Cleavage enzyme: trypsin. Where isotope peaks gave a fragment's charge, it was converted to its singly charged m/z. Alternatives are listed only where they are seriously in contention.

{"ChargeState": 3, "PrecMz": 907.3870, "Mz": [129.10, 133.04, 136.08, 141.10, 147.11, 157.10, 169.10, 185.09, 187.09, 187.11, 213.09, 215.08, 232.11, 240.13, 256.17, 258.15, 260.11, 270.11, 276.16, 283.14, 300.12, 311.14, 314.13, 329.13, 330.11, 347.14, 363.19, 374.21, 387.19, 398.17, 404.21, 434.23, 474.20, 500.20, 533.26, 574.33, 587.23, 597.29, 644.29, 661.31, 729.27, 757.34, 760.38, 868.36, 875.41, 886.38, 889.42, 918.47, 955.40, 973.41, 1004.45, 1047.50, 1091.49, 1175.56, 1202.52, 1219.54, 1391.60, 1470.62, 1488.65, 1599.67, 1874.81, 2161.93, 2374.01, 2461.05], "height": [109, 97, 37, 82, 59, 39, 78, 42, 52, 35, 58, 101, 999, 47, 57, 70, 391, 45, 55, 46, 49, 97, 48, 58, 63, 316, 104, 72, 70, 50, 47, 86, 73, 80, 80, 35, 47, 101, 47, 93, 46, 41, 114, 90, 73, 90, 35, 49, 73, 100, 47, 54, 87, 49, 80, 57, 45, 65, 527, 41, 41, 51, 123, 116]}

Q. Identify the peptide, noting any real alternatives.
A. C[Carbamidomethyl]VSPDTADEKEPGDQSEDVQEQEK, very strong, 99%

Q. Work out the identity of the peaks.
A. y1-18 (129.10), a1 (133.04), y1 (147.11), int(SP-28) (157.10), int(VS-18) (169.10), int(SP) (185.09), int(VS) (187.11), int(PD) (213.09), a2 (232.11), y2-18 (258.15), b2 (260.11), int(PGD) (270.11), y2 (276.16), int(SPD) (300.12), int(PDT) (314.13), b3-18 (329.13), b3 (347.14), y3-17 (387.19), int(PGDQ) (398.17), y3 (404.21), int(PDTAD) (500.20), y4 (533.26), y5-17 (644.29), y5 (661.31), y6 (760.38), y7 (875.41), y8 (1004.45), y9 (1091.49), y10-17 (1202.52), y10 (1219.54), y12 (1391.60), y13 (1488.65), y14-18 (1599.67), y16 (1874.81), y19 (2161.93), y21 (2374.01), y22 (2461.05)

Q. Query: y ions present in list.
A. y1, y2, y3, y4, y5, y6, y7, y8, y9, y10, y12, y13, y16, y19, y21 and y22.